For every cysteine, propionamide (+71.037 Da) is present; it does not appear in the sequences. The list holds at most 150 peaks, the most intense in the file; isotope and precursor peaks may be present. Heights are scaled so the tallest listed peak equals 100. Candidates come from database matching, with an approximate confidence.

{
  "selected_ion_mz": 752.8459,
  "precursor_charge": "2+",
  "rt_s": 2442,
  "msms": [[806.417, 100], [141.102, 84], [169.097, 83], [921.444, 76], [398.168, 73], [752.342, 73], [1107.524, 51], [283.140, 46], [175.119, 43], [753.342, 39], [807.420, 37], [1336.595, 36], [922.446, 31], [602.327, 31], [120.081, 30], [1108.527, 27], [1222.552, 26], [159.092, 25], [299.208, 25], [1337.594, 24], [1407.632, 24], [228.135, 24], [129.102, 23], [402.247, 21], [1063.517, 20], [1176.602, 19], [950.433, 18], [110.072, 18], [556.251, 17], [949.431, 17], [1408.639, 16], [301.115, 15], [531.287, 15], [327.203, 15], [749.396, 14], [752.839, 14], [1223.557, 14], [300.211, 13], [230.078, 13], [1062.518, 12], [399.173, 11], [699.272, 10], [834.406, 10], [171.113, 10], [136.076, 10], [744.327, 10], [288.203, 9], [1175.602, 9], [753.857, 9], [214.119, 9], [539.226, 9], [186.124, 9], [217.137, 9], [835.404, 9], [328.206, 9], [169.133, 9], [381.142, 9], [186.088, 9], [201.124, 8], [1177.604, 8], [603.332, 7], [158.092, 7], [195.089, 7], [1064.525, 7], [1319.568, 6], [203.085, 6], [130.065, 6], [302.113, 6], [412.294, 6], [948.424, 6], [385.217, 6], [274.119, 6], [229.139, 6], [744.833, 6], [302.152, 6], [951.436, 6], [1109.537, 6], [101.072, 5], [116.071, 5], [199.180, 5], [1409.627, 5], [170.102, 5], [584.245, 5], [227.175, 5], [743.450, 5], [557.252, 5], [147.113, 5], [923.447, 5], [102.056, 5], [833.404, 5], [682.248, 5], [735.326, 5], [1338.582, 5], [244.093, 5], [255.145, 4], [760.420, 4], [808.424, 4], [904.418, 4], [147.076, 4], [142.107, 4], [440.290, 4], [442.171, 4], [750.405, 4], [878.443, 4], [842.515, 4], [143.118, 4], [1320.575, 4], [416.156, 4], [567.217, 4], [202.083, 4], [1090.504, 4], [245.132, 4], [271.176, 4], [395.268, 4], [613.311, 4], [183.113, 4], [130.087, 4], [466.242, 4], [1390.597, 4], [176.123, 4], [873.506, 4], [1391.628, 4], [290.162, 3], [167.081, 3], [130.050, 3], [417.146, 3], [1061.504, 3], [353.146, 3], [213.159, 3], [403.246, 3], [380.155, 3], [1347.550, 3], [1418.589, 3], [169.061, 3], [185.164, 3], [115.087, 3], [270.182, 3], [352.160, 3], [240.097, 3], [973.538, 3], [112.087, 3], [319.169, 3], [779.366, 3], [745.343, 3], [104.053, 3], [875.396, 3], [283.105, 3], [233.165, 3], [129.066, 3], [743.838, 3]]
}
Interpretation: PANDWDGFAENLR [very strong]
Modified residues: none | Chemical formula: C66H93N19O22 | Monoisotopic mass: 1503.6743 Da | Error: +2.0 ppm | Intensity explained: 64% | Bonds covered: 12 of 12 | Order taken from the database: none
Assigned peaks:
m/z 102.056: Imm-E
m/z 112.087: Imm-R-NH3
m/z 120.081: Imm-F
m/z 141.102: a(2)
m/z 142.107: a(2) 13C
m/z 158.092: y(1)-NH3
m/z 159.092: Imm-W
m/z 169.097: b(2)
m/z 170.102: b(2) 13C
m/z 175.119: y(1)
m/z 176.123: y(1) 13C
m/z 186.088: internal AN
m/z 202.083: internal ND-CO
m/z 228.135: internal NL
m/z 229.139: internal NL 13C
m/z 230.078: internal ND
m/z 244.093: internal EN
m/z 255.145: a(3)
m/z 271.176: y(2)-NH3
m/z 274.119: internal DW-CO
m/z 283.140: b(3)
m/z 288.203: y(2)
m/z 301.115: internal AND
m/z 302.113: internal DW
m/z 380.155: b(4)-H2O
m/z 381.142: b(4)-NH3
m/z 385.217: y(3)-NH3
m/z 398.168: b(4)
m/z 399.173: b(4) 13C
m/z 402.247: y(3)
m/z 416.156: internal NDW
m/z 531.287: y(4)
m/z 556.251: a(5)
m/z 557.252: a(5) 13C
m/z 567.217: b(5)-NH3
m/z 584.245: b(5)
m/z 602.327: y(5)
m/z 603.332: y(5) 13C
m/z 682.248: b(6)-NH3
m/z 699.272: b(6)
m/z 743.838: p-H2O 2+
m/z 744.327: p-NH3 2+
m/z 744.833: p-NH3 2+ 13C
m/z 749.396: y(6)
m/z 750.405: y(6) 13C
m/z 806.417: y(7)
m/z 807.420: y(7) 13C
m/z 808.424: y(7) 13C2
m/z 904.418: y(8)-NH3
m/z 921.444: y(8)
m/z 922.446: y(8) 13C
m/z 923.447: y(8) 13C2
m/z 1090.504: y(9)-NH3
m/z 1107.524: y(9)
m/z 1108.527: y(9) 13C
m/z 1109.537: y(9) 13C2
m/z 1222.552: y(10)
m/z 1223.557: y(10) 13C
m/z 1319.568: y(11)-NH3
m/z 1320.575: y(11)-NH3 13C
m/z 1336.595: y(11)
m/z 1337.594: y(11) 13C
m/z 1390.597: y(12)-NH3
m/z 1407.632: y(12)
m/z 1408.639: y(12) 13C

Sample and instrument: The digesting enzyme was trypsin. MS used: Q Exactive.